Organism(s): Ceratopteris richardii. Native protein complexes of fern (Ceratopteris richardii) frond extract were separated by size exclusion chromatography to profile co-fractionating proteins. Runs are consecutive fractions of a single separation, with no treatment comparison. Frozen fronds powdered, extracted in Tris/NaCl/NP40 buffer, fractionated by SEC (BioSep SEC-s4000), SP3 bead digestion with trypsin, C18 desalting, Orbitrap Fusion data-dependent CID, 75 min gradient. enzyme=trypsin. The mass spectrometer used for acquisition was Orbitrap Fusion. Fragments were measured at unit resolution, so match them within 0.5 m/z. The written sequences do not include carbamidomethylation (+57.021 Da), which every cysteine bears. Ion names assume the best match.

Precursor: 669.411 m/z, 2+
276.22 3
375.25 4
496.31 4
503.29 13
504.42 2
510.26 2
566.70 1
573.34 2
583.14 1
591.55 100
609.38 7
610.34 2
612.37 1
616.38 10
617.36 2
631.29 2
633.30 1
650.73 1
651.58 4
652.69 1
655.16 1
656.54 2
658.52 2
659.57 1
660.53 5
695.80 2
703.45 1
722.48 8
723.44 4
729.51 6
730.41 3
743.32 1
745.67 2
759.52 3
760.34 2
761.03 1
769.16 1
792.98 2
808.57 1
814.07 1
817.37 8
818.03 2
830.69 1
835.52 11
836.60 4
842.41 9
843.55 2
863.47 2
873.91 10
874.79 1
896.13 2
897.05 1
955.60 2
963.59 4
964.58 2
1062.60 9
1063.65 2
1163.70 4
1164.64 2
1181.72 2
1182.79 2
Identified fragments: 276.22 y2 | 375.25 y3 | 503.29 y4 | 616.38 y5 | 729.51 y6 | 842.41 y7 | 1181.72 y10 | 591.55 y10^2 | 496.31 b5 | 609.38 b6 | 722.48 b7 | 835.52 b8 | 963.59 b9 | 1062.60 b10 | 660.53 precursor-H2O^2 | 504.42 y4+i | 610.34 b6+i | 617.36 y5+i | 723.44 b7+i | 730.41 y6+i | 836.60 b8+i | 843.55 y7+i | 964.58 b9+i | 1063.65 b10+i | 1182.79 y10+i
Candidate: GVPELLLIQVTR [99%]
Modified residues: none
Molecular formula: C61H108N16O17
Calculated mass: 1336.8078 Da
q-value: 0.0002
Protein match: Uncharacterized protein (KP509_36G056500, A0A8T2QCR6)
Residues: 121-132
Observed mass: 1336.807 Da
Order not shown by the fragments: G1-V2, P3-L5, T11-R12